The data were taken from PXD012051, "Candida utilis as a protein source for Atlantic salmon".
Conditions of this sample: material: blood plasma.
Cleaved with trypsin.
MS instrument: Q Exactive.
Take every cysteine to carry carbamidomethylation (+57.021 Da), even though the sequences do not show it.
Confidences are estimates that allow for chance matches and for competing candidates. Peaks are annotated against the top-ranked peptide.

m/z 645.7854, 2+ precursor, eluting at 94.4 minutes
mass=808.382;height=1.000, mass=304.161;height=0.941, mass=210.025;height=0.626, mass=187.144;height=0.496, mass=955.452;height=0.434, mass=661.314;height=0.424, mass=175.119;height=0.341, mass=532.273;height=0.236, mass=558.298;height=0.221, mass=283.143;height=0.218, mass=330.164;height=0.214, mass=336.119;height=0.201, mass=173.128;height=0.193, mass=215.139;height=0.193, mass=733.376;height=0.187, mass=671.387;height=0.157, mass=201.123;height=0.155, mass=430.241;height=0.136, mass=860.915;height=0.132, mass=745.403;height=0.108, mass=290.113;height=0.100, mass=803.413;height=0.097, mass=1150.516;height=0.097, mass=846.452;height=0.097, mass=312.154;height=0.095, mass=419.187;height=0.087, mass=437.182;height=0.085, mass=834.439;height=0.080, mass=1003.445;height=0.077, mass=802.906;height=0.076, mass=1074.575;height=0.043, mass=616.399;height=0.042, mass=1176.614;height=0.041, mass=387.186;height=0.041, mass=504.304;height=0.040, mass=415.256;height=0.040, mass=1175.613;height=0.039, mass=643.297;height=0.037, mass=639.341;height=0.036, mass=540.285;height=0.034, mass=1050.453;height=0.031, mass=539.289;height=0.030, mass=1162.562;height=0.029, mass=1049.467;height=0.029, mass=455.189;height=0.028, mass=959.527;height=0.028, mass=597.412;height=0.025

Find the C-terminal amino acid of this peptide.
Arginine, symbol R.

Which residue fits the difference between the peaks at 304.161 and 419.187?
The observed gap, 115.026, agrees with the residue mass of aspartate (D), 115.027.

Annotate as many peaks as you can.
175.119 y1, 304.161 y2, 419.187 y3, 532.273 y4, 661.314 y5, 808.382 y6, 955.452 y7, 336.119 b3, 643.297 y5-H2O

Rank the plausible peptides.
1. GDYFFELDER, 0.99

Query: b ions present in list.
b3.